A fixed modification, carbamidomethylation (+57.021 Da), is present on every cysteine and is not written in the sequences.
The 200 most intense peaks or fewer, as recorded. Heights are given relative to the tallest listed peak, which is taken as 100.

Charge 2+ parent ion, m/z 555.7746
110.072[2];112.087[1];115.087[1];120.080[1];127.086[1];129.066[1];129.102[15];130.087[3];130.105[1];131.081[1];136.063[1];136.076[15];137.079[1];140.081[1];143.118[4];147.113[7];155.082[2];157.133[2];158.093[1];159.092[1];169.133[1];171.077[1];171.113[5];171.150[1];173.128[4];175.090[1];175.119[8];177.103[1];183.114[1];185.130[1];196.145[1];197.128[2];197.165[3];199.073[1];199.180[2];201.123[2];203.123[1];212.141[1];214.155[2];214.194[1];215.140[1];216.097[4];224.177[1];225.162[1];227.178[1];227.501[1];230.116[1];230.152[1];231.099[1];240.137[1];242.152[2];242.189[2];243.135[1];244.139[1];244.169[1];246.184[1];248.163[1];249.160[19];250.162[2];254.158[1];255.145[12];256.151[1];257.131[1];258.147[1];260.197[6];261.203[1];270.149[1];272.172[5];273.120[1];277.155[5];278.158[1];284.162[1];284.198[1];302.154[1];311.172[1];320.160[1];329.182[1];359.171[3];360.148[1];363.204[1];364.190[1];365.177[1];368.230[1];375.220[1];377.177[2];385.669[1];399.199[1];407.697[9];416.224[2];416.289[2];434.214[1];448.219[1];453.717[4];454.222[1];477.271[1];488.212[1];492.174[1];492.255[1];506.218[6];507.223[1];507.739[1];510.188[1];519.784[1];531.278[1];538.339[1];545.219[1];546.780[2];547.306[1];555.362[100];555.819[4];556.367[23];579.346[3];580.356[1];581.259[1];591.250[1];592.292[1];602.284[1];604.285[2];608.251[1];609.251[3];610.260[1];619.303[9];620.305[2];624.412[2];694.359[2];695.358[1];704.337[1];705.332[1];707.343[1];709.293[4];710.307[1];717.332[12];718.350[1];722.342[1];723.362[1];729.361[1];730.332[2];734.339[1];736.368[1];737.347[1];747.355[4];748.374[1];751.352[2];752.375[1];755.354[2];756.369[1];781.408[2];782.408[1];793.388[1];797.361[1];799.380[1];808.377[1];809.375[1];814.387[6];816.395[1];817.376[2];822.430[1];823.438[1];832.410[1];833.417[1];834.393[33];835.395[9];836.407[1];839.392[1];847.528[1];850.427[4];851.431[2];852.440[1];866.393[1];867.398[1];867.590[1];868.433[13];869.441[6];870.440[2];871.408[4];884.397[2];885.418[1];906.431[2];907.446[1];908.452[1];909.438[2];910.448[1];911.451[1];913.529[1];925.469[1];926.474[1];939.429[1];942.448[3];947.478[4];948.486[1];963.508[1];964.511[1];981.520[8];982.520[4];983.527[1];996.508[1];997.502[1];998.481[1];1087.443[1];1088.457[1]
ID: YLSQIESDR - 99%
Modified residues: none; Chemical formula: C47H75N13O18; Protein match: hexokinase (HK1, A0A3Q1M0F0); Observed mass: 1109.535 Da; Residues whose order the peaks leave open: S7-D8
Peak labels:
* 834.393 = y7
* 249.160 = a2
* 136.076 = imm. Y
* 835.395 = y7 M+1
* 619.303 = y5
* 175.119 = y1
* 506.218 = y4
* 277.155 = b2
* 747.355 = y6
* 947.478 = y8
* 359.171 = y3-18
* 377.177 = y3
* 620.305 = y5 M+1
* 250.162 = a2 M+1
* 730.332 = y6-17
* 158.093 = y1-17
* 948.486 = y8 M+1
* 507.223 = y4 M+1
* 488.212 = y4-18
* 329.182 = internal LSQ
* 137.079 = imm. Y M+1
* 360.148 = y3-17
* 364.190 = b3
* 112.087 = imm. R-17
* 365.177 = y6-18^2
* 273.120 = y2-17
* 311.172 = internal LSQ-18
* 278.158 = b2 M+1
Another precursor seems to contribute: KLSSDYGVLK [z=2] - y1 147.113, y2 260.197, y4 416.289, b5 531.278, y5 579.346, y7 781.408, b8 850.427, b9 963.508, y9 981.520

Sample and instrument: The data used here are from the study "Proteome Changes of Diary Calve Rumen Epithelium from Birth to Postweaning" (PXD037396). Species: Bos taurus. Sample conditions: strain: Holstein; material: rumen epithelium. The proteins were cleaved with trypsin. Mass spectrometer: Q Exactive HF. Fragmentation method: HCD.